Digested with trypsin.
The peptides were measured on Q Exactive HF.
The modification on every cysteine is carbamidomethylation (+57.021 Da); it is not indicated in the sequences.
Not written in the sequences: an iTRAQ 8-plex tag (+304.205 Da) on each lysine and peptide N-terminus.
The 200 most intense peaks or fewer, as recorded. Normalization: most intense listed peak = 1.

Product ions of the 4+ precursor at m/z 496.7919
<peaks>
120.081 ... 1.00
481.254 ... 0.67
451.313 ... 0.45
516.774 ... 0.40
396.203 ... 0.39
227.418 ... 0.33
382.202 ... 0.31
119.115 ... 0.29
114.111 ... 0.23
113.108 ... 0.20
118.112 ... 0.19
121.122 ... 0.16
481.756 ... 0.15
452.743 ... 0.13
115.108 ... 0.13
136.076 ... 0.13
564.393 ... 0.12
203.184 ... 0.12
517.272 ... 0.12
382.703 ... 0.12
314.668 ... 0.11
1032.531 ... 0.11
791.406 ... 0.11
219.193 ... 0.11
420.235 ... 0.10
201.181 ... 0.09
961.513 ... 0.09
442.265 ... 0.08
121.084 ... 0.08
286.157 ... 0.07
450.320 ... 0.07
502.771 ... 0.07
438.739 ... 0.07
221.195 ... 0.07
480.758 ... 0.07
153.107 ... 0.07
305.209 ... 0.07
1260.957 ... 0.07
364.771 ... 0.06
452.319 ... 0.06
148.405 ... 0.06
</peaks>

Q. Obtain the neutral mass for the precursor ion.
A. 1983.138 Da, the result of (m/z minus 1.00728) times 4.

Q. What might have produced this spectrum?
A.
1. HEGYLGAIGAFLK	confident, 99%

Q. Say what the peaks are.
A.
113.108  reporter
114.111  reporter
115.108  reporter
118.112  reporter
119.115  reporter
121.122  reporter
136.076  imm. Y
286.157  b2^2
305.209  cleaved tag
314.668  b3^2
396.203  b4^2
442.265  b1
451.313  y1
452.319  y1 iso1
452.743  b5^2
481.254  b6^2
481.756  b6^2 iso1
516.774  b7^2
517.272  b7^2 iso1
564.393  y2
791.406  b4
961.513  b6
1032.531  b7